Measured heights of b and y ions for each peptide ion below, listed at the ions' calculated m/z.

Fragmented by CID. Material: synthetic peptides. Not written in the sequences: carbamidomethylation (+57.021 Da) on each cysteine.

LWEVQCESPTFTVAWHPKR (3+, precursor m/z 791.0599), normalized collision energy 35
269.166 20 y4++
300.171 240 b2
362.206 10 y5++
397.725 30 y6++
400.267 40 y3
429.213 210 b3
497.783 10 y8++
528.282 110 b4
537.326 70 y4
571.317 20 y9++
621.841 30 y10++
656.340 80 b5
670.367 110 y11++
713.883 280 y12++
723.405 40 y5
778.404 280 y13++
816.371 40 b6
858.420 529 y14++
893.510 30 y7
922.449 689 y15++
945.413 50 b7
971.983 669 y16++
986.457 30 b16++
994.558 20 y8
1032.446 20 b8
1034.983 20 b17++
1036.505 999 y17++
1099.030 40 b18++
1129.498 20 b9
1242.674 20 y10
1339.727 10 y11

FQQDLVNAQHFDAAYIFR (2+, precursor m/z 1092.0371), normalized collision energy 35
322.187 30 y2
404.193 20 b3
435.271 90 y3
519.220 80 b4
570.285 60 y9++
598.335 270 y4
632.304 90 b5
669.372 110 y5
722.336 10 b12++
726.855 100 y12++
731.372 120 b6
740.409 629 y6
776.389 30 y13++
832.931 430 y14++
845.415 100 b7
855.436 420 y7
890.444 150 y15++
916.452 80 b8
931.447 20 b16++
954.474 300 y16++
1002.504 579 y8
1018.503 30 y17++
1044.511 80 b9
1139.563 779 y9
1181.570 240 b10
1267.622 320 y10
1328.638 190 b11
1338.659 350 y11
1443.665 340 b12
1452.702 999 y12
1514.702 140 b13
1551.770 350 y13
1585.739 210 b14
1664.854 130 y14
1748.803 130 b15
1779.881 70 y15
1861.887 80 b16
1907.940 20 y16

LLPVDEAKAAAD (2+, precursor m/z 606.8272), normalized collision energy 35
205.082 61 y2
227.175 163 b2
347.156 20 y4
423.297 41 b4
475.251 82 y5
493.743 999 y10++
504.790 102 b10++
538.324 41 b5
540.308 571 b11++
546.288 82 y6
550.285 41 y11++
667.366 61 b6
675.331 82 y7
738.403 102 b7
790.358 245 y8
866.498 61 b8
889.426 41 y9
937.535 41 b9
986.479 918 y10
1008.572 285 b10
1079.609 20 b11

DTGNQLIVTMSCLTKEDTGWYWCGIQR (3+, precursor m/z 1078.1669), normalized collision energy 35
388.146 10 b4
410.200 10 y6++
416.262 20 y3
473.283 360 y4
516.205 50 b5
584.771 20 y8++
613.282 30 y9++
629.289 80 b6
633.314 190 y5
663.806 20 y10++
721.320 20 y11++
742.373 120 b7
785.841 80 y12++
819.393 430 y6
831.913 30 b15++
841.441 90 b8
849.888 90 y13++
896.434 90 b16++
900.412 100 y14++
942.489 70 b9
953.948 80 b17++
956.954 90 y15++
982.456 440 y7
1004.472 90 b18++
1032.982 120 b19++
1036.969 90 y16++
1126.022 70 b20++
1146.006 150 y18++
1160.562 50 b11
1168.536 130 y8
1196.530 609 y19++
1207.554 220 b21++
1225.557 190 y9
1246.064 999 y20++
1300.593 150 b22++
1302.606 689 y21++
1320.592 30 b12
1326.605 170 y10
1359.148 200 y22++
1380.609 130 b23++
1409.120 40 b24++
1423.177 60 y23++
1433.676 30 b13
1441.632 80 y11
1465.661 90 b25++
1480.199 50 y24++
1508.709 90 y25++
1529.691 50 b26++
1534.724 40 b14
1559.233 20 y26++
1570.674 60 y12
1662.819 10 b15
1791.862 20 b16
1906.889 20 b17

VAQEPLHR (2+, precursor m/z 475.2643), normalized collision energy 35
171.113 100 b2
175.119 110 y1
261.661 50 y4++
299.171 150 b3
312.178 110 y2
390.212 420 y6++
425.730 689 y7++
428.214 250 b4
522.315 999 y4
525.267 10 b5
638.351 30 b6
651.357 490 y5
775.410 120 b7
779.416 240 y6
850.453 40 y7

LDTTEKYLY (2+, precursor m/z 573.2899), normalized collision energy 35
182.081 999 y1
229.118 290 b2
293.665 20 y4++
295.165 270 y2
330.166 110 b3
408.711 20 y6++
426.211 80 b7++
431.214 50 b4
458.229 60 y3
459.234 260 y7++
482.753 410 b8++
516.748 30 y8++
560.256 140 b5
586.324 130 y4
688.351 70 b6
715.366 180 y5
816.414 150 y6
851.415 230 b7
917.461 210 y7
964.499 719 b8
1032.488 10 y8

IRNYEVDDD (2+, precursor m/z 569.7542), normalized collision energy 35
249.072 210 y2
270.192 100 b2
338.674 20 b5++
364.099 270 y3
384.235 30 b3
388.208 110 b6++
445.722 200 b7++
463.167 220 y4
503.235 619 b8++
513.212 20 y8++
547.299 170 b4
592.210 50 y5
676.341 579 b5
755.273 30 y6
775.410 999 b6
869.316 40 y7
890.437 400 b7
1005.464 80 b8

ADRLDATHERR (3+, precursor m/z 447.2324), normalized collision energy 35
166.114 100 y2++
175.119 50 y1
299.164 30 y4++
331.220 30 y2
343.172 20 b3
349.688 10 y5++
385.207 999 y6++
460.263 20 y3
499.262 40 y8++
505.239 40 b9++
571.283 290 b5
583.289 70 b10++
597.322 10 y4
642.321 10 b6
743.368 10 b7
1009.470 50 b9